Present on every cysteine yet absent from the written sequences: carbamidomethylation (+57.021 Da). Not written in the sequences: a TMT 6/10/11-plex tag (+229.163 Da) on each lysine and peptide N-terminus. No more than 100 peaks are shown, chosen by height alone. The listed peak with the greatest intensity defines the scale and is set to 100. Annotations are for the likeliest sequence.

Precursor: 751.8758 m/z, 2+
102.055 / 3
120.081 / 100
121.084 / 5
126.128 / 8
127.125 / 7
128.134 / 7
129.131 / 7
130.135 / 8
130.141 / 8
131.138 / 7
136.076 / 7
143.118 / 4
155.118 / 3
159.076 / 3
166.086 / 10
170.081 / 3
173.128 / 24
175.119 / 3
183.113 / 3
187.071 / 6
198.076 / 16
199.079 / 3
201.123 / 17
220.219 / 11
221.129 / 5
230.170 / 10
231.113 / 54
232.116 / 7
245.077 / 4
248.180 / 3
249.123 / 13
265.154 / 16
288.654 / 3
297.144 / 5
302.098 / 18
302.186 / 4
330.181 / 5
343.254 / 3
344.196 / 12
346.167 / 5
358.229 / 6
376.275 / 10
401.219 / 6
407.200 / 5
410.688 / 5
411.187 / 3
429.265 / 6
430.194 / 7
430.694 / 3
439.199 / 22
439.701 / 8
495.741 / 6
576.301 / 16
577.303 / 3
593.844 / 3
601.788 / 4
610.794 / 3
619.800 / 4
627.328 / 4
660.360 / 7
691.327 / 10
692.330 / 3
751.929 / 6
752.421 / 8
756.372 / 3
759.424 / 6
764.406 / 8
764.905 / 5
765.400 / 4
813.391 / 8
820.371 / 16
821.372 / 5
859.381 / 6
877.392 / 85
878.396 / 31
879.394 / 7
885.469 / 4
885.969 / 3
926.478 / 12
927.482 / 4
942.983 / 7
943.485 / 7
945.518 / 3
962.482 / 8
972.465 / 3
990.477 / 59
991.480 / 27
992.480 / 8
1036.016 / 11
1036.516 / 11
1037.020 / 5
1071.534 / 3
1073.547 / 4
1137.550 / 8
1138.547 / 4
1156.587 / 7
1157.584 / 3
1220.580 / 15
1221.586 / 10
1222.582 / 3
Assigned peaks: y1 166.086 | y2 265.154 | b1 358.229 | b2 429.265 | b3 576.301 | b4 691.327 | b5 820.371 | b6 877.392 | b7 990.477 | b8 1137.550 | b4-CH4SO 627.328 | b5-CH4SO 756.372 | b6-CH4SO 813.391 | b6-H2O 859.381 | b7-CH4SO 926.478 | b7-H2O 972.465 | b8-CH4SO 1073.547 | b9-H2O 1220.580 | a7 962.482 | EG-CO internal 159.076 | TV-CO internal 173.128 | TV-H2O internal 183.113 | EG internal 187.071 | TV internal 201.123 | FT-CO internal 221.129 | FT-H2O internal 231.113 | DE internal 245.077 | FT internal 249.123 | DEG internal 302.098 | immonium E 102.055 | immonium F 120.081 | intact tag 230.170 | tag reporter 126.128 | tag reporter 127.125 | tag reporter 128.134 | tag reporter 129.131 | tag reporter 130.135 | tag reporter 130.141 | tag reporter 131.138 | immonium F isotope 121.084 | FT-H2O internal isotope 232.116 | b3 isotope 577.303 | b4 isotope 692.330 | b5 isotope 821.372 | b6 isotope 878.396 | b6 2nd isotope 879.394 | b7-CH4SO isotope 927.482 | b7 isotope 991.480 | b7 2nd isotope 992.480 | b8 isotope 1138.547 | b9-H2O isotope 1221.586 | b9-H2O 2nd isotope 1222.582
What it could be:
1) QAM[Oxidation]DEGLFTVF - 99%
PTMs: oxidation on M3
Share of listed intensity explained: 72%
Cleavages seen: 10 of 10
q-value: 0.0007
Species: Oceanidesulfovibrio marinus
Neutral mass: 1501.737 Da
Specificity: one end was not made by the enzyme
Residues whose order the peaks leave open: none

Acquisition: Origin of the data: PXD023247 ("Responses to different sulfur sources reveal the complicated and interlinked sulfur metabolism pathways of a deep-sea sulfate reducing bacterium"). This one is from Oceanidesulfovibrio marinus. Sample details: run type: fraction series; strain: CS1; material: cells. The peptides result from digestion with trypsin. MS/MS on Q Exactive Plus, fragmentation by HCD.